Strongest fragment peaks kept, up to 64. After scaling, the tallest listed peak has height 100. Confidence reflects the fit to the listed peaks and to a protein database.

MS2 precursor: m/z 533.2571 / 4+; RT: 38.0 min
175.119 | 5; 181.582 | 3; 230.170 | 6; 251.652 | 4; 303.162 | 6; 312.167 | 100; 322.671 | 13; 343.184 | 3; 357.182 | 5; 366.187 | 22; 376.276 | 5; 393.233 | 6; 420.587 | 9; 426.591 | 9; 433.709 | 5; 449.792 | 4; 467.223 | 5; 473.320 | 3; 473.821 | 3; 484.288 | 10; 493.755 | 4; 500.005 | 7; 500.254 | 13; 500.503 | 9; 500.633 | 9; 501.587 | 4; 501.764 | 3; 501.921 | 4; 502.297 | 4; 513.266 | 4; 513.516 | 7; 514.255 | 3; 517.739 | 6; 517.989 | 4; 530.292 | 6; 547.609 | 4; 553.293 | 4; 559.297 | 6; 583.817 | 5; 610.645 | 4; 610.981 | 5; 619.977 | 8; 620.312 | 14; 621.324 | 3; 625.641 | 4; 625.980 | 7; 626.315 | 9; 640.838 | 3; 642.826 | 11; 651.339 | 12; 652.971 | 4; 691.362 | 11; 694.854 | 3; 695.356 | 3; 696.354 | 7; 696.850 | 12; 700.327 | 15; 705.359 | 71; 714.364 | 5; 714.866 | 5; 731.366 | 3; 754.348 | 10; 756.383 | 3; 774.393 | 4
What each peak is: 175.119: y1 | 312.167: y4++ | 433.709: y6++ | 700.327: y10++ | 467.223: y10+++ | 393.233: b1 | 530.292: b2 | 322.671: b3++ | 731.366: b4 | 366.187: b4++ | 754.348: b10++ | 303.162: y4-H2O++ | 651.339: y10-H3PO4++ | 694.854: y11-H3PO4++ | 357.182: b4-H2O++ | 583.817: b8-H3PO4++ | 640.838: b9-H3PO4++ | 705.359: b10-H3PO4++ | 502.297: a2 | 230.170: cleaved tag | 695.356: y11-H3PO4++ iso1
ID: (tmt)-YHNSPIRS(ph)NEYRER [very strong, 98%]
Modifications: a TMT 6/10/11-plex tag on the N-terminus and phosphorylation on S8 | Elemental formula: C85[13C]4H138N28[15N]O30P | Cleavages seen: 7 of 13 | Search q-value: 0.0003 | Source protein: AP-3 complex subunit delta, putative (PF3D7_0808100, C0H4T0) | Taxon: Plasmodium falciparum | Observed mass: 2128.999 Da

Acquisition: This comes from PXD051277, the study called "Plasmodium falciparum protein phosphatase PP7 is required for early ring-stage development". Organism: Plasmodium falciparum 3D7. Proteins were proteolysed with trypsin. How were the spectra acquired? On Orbitrap Eclipse, using CID.